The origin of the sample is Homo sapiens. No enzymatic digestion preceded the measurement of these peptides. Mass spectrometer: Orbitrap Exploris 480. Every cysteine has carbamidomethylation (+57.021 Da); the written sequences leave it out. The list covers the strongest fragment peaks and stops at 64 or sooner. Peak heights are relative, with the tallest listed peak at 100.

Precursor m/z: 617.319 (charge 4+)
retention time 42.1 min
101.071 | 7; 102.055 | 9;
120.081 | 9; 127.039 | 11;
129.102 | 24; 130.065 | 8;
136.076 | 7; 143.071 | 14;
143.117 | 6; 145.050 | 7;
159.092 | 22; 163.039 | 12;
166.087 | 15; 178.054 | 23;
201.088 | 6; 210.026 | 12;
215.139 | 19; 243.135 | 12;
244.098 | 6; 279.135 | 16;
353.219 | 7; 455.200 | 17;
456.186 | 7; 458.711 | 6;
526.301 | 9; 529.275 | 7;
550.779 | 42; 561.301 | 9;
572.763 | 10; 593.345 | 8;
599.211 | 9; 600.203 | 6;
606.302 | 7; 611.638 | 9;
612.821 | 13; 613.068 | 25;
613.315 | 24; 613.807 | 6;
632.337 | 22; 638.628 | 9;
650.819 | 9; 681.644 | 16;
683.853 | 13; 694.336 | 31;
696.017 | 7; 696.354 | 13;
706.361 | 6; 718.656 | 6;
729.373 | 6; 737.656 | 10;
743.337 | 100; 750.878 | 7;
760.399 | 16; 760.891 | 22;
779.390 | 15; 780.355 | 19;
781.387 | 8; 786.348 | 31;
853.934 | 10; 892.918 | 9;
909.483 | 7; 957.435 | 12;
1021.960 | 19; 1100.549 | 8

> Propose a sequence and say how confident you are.
1. [-17.0265]-QGLVDREKGLSAEPGWQAKREE | 99%

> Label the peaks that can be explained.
{"101.071": "Imm-Q", "102.055": "Imm-E", "159.092": "Imm-W", "529.275": "int DREK", "550.779": "y9++", "561.301": "y4", "606.302": "y10-H2O++", "632.337": "y5", "650.819": "y11++", "683.853": "b13++", "694.336": "y12++", "696.017": "y18+++", "696.354": "y18+++ isotope", "750.878": "y13++", "760.399": "y6", "760.891": "b15++", "779.390": "y14++", "781.387": "b7", "853.934": "b16++", "909.483": "b8", "1100.549": "y9"}

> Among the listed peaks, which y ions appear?
y4, y5, y6, y9, y11, y12, y13, y14 and y18.

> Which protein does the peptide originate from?
Chromogranin-A (CHGA, P10645), residues 208 to 229.

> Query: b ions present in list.
b7, b8, b13, b15 and b16.

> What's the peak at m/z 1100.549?
The m/z 1100.549 peak is y9, meaning the last 9 residues (PGWQAKREE), charge 1+.